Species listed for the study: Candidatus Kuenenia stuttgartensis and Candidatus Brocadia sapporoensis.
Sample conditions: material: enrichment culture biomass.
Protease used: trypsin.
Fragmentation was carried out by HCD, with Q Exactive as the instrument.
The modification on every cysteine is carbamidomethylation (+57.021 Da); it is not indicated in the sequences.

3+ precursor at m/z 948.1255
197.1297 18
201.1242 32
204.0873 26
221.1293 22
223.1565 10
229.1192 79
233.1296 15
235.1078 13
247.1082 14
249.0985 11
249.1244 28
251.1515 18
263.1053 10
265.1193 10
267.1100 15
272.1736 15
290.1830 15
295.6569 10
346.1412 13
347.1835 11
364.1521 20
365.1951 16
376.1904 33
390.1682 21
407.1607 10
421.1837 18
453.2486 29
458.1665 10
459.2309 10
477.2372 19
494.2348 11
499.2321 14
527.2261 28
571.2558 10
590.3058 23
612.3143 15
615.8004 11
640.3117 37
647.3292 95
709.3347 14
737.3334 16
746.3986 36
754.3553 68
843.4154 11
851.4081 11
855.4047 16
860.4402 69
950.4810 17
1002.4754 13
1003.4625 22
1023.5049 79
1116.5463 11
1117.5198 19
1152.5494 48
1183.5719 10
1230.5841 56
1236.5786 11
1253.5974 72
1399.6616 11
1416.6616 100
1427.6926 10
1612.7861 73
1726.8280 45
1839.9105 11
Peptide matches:
* IDFTPYEHLNPVYTEYNVGHYTR[Methyl] (very likely)
PTMs: methylation on R23; Bonds covered: 16 of 22; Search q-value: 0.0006; From protein: SHSP domain-containing protein (KsCSTR_24870, Q1Q418); Position in protein: 74-96; Organism: Kuenenia stuttgartiensis; Residues whose order the peaks leave open: I1-D2, P5-H8, P11-V12, T22-R23
Assignments: {"197.13": "PV internal", "201.12": "a2", "221.13": "FT-CO internal", "223.16": "HL-CO internal", "229.12": "b2", "235.11": "DF-CO internal", "247.11": "YT-H2O internal", "249.10": "EH-H2O internal", "249.12": "FT internal", "251.15": "HL internal", "263.11": "DF internal", "265.12": "YT internal", "267.11": "EH internal", "272.17": "y2-H2O", "290.18": "y2", "295.66": "y4(2+)", "346.14": "DFT-H2O internal", "364.15": "DFT internal", "365.20": "HLN internal", "376.19": "b3", "390.17": "PYE internal", "407.16": "EYN internal", "453.25": "y3", "459.23": "b4-H2O", "477.24": "b4", "494.23": "EHLN internal", "527.23": "PYEH internal", "590.31": "y4", "615.80": "b10(2+)", "640.31": "PYEHL internal", "647.33": "y5", "746.40": "y6", "754.36": "PYEHLN internal", "843.42": "y7-NH3", "855.40": "y14-NH3(2+)", "860.44": "y7", "1003.46": "b8", "1023.50": "y8", "1116.55": "b9", "1152.55": "y9", "1183.57": "y19(2+)", "1230.58": "b10", "1236.58": "y10-NH3", "1253.60": "y10", "1416.66": "y11", "1612.79": "y13", "1726.83": "y14", "1839.91": "y15"}